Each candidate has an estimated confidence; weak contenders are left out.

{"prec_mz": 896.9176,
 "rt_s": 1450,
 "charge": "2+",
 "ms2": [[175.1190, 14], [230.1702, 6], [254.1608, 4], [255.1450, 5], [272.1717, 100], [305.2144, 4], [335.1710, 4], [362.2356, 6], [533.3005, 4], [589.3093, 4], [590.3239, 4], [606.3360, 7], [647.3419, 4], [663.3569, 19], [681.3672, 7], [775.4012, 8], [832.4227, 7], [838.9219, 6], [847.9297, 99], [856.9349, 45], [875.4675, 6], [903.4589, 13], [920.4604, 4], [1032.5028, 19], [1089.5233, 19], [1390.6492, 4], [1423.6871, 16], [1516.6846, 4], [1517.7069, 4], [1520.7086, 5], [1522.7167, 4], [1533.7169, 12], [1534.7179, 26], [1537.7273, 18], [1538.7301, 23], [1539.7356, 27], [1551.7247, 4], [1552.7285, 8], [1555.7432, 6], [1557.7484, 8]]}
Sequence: [+304.2071]-GGGGGGQGAEGPPGT[+79.9663]PR - confident
Modifications: a TMTpro tag on the N-terminus and phosphorylation on T15 | Elemental formula: C64[13C]7H115N22[15N]2O28P | Calculated monoisotopic mass: 1791.8226 Da | Share of listed intensity explained: 62% | Protein match: Rho guanine nucleotide exchange factor 40 (ARHGEF40, Q8TER5) | Position in protein: 357-373 | Neutral mass: 1791.821 Da | Stretches of unproven order: P12-T15
Assignments:
175.1190,y1+
272.1717,y2+
362.2356,b1+
533.3005,b4+
590.3239,b5+
647.3419,b6+
775.4012,b7+
832.4227,b8+
903.4589,b9+
1032.5028,b10+
1089.5233,b11+
254.1608,y2-H2O+
255.1450,y2-NH3+
606.3360,y6-H3PO4+
663.3569,y7-H3PO4+
920.4604,y10-H3PO4+
1423.6871,b15-H3PO4+
875.4675,a9+
847.9297,p-H3PO4++
305.2144,whole tag

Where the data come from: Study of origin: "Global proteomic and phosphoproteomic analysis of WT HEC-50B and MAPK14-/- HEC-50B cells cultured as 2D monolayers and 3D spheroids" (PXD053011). Material from Homo sapiens was analysed. Experimental condition: strain: HEC-50B; material: cells; time: 12 days culture; extract: phosphopeptides (Fe-NTA enrichment); mixed conditions: wild type and MAPK14 knockout, 2D monolayer and 3D spheroid; fraction: 4. The protease used was trypsin. Instrument: Orbitrap Exploris 480 (fragmentation by HCD).